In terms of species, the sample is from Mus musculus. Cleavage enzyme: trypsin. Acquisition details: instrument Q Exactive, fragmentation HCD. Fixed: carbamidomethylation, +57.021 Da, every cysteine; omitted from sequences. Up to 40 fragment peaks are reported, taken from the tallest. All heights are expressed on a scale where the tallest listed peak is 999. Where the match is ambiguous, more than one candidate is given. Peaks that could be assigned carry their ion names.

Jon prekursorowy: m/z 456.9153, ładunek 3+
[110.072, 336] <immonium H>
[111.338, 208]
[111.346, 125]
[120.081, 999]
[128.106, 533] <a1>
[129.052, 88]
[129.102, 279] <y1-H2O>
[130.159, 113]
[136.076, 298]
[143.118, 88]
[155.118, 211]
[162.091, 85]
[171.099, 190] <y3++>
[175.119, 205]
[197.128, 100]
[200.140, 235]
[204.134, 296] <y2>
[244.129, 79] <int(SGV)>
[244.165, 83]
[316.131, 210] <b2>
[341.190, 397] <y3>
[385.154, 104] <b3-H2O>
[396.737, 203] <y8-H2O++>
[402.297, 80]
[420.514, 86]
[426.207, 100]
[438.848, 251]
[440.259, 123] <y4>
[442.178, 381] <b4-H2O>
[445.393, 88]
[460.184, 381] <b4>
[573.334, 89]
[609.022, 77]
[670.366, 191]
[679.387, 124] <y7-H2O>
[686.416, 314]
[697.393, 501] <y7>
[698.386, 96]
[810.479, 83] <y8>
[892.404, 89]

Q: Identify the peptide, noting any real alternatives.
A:
* (+42.01)-LCSGVLGTVVHGK: high

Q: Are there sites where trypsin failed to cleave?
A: No missed sites.

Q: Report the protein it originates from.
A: Mitochondrial carrier homolog 2 (Mtch2, Q791V5), residues 78 to 90.